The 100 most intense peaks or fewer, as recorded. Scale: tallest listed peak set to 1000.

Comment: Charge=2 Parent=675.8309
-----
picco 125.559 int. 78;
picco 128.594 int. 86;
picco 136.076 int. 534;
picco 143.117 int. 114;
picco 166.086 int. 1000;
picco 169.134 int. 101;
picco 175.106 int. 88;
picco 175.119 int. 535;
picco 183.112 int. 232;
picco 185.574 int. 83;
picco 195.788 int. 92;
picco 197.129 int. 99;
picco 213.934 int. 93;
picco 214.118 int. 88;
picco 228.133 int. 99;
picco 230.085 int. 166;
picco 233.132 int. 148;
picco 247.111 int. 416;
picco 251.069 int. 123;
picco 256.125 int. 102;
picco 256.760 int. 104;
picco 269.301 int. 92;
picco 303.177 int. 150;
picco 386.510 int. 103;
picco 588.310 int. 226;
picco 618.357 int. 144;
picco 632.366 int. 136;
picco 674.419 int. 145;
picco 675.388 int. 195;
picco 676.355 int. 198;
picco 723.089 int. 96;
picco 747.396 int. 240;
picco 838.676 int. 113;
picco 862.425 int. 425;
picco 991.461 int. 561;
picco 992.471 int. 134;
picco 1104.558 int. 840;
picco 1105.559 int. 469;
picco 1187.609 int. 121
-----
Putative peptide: VM[+15.9949]LEDETTLQR
P(correct): 99%
Elemental formula: C55H95N15O22S
Calculated mass: 1349.6497 Da
Error: -1.8 ppm
Share of listed intensity explained: 47%
Backbone bonds with an ion: 7 of 10
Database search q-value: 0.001
Organism: Salpingoeca rosetta
What each peak is:
175.119	y1
303.177	y2
618.357	y5
747.396	y6
862.425	y7
991.461	y8
1104.558	y9
247.111	b2
183.112	b2-CH4SO
992.471	y8 M+1
1105.559	y9 M+1

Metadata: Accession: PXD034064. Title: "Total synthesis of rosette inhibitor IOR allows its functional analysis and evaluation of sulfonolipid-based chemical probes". Digestion enzyme: trypsin.